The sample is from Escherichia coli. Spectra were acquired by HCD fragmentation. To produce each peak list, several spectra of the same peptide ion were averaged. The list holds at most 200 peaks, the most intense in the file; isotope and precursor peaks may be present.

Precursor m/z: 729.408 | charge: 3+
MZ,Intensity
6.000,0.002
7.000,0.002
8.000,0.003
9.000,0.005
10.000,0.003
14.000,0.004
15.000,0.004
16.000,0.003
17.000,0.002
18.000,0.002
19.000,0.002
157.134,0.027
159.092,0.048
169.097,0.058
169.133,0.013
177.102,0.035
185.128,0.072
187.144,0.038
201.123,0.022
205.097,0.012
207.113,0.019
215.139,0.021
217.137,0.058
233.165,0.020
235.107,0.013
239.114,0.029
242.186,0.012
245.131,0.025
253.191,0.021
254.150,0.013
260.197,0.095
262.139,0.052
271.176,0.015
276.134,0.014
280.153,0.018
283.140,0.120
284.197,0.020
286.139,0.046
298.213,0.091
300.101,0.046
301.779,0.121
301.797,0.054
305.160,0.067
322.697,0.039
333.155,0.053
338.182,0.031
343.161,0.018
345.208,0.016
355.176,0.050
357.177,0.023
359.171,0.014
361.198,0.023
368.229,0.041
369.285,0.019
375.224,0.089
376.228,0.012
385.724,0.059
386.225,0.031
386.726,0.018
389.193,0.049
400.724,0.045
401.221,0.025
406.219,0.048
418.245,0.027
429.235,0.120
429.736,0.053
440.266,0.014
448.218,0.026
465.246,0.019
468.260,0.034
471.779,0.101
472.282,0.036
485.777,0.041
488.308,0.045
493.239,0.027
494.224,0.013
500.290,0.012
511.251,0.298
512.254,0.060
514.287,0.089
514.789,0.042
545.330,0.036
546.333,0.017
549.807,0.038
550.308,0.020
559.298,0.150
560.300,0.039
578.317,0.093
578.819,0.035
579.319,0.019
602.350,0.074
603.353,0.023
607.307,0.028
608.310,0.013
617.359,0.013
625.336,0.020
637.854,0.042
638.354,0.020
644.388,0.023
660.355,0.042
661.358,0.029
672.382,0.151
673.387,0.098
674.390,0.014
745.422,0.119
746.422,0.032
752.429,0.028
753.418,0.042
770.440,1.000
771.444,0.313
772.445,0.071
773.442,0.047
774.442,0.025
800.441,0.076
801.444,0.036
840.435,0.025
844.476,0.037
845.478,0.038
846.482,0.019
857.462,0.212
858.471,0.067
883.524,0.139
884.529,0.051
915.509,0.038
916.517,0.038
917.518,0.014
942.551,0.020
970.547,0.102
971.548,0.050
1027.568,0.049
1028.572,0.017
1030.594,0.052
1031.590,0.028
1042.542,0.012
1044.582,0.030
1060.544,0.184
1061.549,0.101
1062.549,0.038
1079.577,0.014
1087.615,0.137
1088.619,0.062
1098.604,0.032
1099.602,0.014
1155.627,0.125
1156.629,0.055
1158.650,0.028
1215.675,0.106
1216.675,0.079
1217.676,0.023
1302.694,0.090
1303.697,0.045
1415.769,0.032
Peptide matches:
1. PGPHK(carb)IQGIGAGFIPANLDLK - 0.95
Modified residues: carbamylation on K5
Theoretical neutral mass: 2185.2008 Da
Bond coverage: 12 of 20
Taxon: Escherichia coli
Residues whose order the peaks leave open: P1-H4, K5-Q7, G8-I9, P15-A16, L20-K21
Explained peaks: 242.19 = y2-18, 260.20 = y2, 276.13 = AGF internal, 283.14 = PAN internal, 333.16 = GAGF internal, 343.16 = NLD internal, 361.20 = a4, 375.22 = y3, 376.23 = y3 isotope, 385.72 = y7(2+), 386.23 = y7(2+) isotope, 386.73 = y7(2+) 2nd isotope, 389.19 = b4, 401.22 = b7(2+), 406.22 = PHK(carb) internal, 488.31 = y4, 511.25 = PANLD internal, 512.25 = PANLD internal isotope, 550.31 = HK(carb)IQ internal, 602.35 = y5, 603.35 = y5 isotope, 752.43 = y7-18, 753.42 = y7-17, 770.44 = y7, 771.44 = y7 isotope, 772.45 = y7 2nd isotope, 773.44 = y7 3rd isotope, 883.52 = y8, 884.53 = y8 isotope, 1030.59 = y9, 1031.59 = y9 isotope, 1087.62 = y10, 1088.62 = y10 isotope, 1158.65 = y11, 1215.68 = y12, 1216.68 = y12 isotope, 1217.68 = y12 2nd isotope